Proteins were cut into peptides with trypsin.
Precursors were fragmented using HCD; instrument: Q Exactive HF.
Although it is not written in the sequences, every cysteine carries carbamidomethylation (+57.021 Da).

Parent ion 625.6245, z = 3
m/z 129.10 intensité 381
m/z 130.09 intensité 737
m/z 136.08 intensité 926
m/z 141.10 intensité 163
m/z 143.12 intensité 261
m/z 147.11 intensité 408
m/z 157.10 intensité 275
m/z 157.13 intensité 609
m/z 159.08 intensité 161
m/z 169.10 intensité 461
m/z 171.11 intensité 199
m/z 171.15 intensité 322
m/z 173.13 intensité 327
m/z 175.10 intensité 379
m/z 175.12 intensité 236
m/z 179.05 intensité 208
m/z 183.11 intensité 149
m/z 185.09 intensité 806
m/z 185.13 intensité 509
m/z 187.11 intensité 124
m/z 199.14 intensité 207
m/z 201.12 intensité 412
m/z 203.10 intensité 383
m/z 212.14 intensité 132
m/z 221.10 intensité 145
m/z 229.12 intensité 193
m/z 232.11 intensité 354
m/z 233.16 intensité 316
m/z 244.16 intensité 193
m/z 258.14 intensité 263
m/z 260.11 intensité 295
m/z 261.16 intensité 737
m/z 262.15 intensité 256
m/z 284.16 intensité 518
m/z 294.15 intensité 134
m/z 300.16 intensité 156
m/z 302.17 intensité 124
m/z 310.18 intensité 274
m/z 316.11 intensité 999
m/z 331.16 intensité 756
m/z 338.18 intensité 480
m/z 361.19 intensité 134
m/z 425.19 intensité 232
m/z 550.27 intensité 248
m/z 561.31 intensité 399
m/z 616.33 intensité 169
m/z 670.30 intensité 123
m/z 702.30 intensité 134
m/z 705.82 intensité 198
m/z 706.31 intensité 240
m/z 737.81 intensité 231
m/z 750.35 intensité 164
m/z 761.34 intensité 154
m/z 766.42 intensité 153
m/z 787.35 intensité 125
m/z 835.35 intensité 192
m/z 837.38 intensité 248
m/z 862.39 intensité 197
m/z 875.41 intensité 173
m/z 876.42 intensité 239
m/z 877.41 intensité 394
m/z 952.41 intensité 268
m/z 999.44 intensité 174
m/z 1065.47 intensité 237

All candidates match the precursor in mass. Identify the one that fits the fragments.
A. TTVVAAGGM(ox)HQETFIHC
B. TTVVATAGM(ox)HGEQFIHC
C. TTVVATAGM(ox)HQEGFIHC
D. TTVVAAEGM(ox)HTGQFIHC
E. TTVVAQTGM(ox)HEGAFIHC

The peptide is TTVVAAEGM(ox)HTGQFIHC (D). Matches among the b and y ions: 7 for A, 7 for B, 7 for C, 11 for D and 7 for E.

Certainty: 99%
Peak assignments:
y1 +C	179.05
y2 +H	316.11
y6	761.34
y7 +T	862.39
y8 +H	999.44
y12²⁺	702.30
y13²⁺ +A	737.81
y14²⁺ +V	787.35
b2 +TT	203.10
b3 +V	302.17
b9	876.42
y13-CH4SO²⁺	705.82
b2-H2O	185.09
b3-H2O	284.16
a2	175.10